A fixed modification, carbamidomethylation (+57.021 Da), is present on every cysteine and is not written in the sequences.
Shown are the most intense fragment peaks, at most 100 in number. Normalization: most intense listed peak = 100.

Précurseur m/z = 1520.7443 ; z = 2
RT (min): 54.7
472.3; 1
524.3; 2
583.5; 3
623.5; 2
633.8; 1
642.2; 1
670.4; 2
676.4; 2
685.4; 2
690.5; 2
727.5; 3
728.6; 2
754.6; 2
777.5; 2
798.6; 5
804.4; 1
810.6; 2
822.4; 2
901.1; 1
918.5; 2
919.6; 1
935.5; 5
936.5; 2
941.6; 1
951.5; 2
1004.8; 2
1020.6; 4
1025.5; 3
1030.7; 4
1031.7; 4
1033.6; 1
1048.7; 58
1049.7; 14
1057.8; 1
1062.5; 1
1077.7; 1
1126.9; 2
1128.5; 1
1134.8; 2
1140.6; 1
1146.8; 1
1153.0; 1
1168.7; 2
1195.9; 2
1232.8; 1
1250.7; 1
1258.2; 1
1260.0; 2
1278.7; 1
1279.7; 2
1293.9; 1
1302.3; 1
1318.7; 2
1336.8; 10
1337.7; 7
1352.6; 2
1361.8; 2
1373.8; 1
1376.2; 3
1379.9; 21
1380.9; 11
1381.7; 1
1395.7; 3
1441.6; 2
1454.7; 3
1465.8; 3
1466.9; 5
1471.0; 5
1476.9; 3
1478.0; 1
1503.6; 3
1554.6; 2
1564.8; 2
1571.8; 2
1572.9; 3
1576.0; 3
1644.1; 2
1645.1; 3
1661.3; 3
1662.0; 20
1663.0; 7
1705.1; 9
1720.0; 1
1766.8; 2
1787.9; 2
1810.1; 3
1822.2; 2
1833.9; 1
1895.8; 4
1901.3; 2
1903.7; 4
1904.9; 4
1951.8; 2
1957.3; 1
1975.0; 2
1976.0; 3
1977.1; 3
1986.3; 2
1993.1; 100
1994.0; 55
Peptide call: YSAGSKEVLIPSFPVEPVDTTGAGDTFNAA
Confidence: 0.90
Close rivals: none
Chemical formula: C136H206N32O47 | Error: +0.9 ppm | Matched intensity: 71% | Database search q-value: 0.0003 | Source protein: Ribokinase (rbsK, P36945) | Location: 218-247 | Species: Bacillus subtilis | Precursor neutral mass: 3039.474 Da | Specificity: one end was not made by the enzyme
Ions assigned: 822.4 b8, 918.5 b9-NH3, 919.6 b9-NH3+i, 935.5 b9, 936.5 b9+i, 1020.6 a10, 1025.5 y11, 1030.7 b10-H2O, 1048.7 b10, 1049.7 b10+i, 1336.8 y14, 1337.7 y14+i, 1361.8 b13-H2O, 1379.9 b13, 1380.9 b13+i, 1465.8 y15, 1476.9 b14, 1478.0 b14+i, 1576.0 b15, 1662.0 y17, 1663.0 y17+i, 1705.1 b16, 1901.3 b18, 1975.0 y20-H2O, 1976.0 y20-NH3, 1977.1 y20-NH3+i, 1993.1 y20, 1994.0 y20+i

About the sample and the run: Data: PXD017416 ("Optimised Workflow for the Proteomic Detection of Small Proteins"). The specimen is from Bacillus subtilis subsp. subtilis str. 168. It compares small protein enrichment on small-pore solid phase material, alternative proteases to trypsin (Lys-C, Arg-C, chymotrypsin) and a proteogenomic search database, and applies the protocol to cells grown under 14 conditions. Digestion enzyme: trypsin. Fragmentation used: CID. Fragment m/z values are accurate only to about 0.5.